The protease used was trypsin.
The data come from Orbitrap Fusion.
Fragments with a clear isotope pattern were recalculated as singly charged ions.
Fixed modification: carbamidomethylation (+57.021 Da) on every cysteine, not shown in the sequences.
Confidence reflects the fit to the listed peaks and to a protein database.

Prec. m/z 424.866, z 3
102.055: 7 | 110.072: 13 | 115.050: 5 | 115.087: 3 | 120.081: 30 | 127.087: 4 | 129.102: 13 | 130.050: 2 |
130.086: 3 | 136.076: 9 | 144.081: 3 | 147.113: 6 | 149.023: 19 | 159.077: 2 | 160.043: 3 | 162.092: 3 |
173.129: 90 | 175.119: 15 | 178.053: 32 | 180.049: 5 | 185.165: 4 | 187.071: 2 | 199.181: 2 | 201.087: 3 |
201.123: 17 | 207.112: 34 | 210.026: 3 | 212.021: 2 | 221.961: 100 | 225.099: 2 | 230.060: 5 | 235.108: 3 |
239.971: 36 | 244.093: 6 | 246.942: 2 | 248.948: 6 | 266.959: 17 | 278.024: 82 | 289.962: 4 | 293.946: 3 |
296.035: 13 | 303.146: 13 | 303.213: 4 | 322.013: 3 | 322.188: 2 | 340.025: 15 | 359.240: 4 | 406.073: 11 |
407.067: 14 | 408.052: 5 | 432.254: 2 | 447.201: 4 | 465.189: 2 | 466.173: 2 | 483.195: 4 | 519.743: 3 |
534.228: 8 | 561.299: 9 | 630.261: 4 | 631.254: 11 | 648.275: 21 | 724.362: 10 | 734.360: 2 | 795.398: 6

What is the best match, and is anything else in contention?
  SFGGEAYEEKR, probability 99%

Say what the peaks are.
a2: 207.11
imm. F: 120.08
y1: 175.12
y5: 724.36
imm. Y: 136.08
y4: 561.30
imm. E: 102.06
y6: 795.40
y2: 303.21
b2: 235.11
y9^2: 519.74
y3: 432.25

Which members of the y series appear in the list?
y1, y2, y3, y4, y5, y6 and y9.

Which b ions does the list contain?
b2.

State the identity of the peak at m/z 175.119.
Ion y1 is the peak at m/z 175.119: the last residue (R), charge 1+.

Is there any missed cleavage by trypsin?
The missed-cleavage count is 1, with no cut after K10.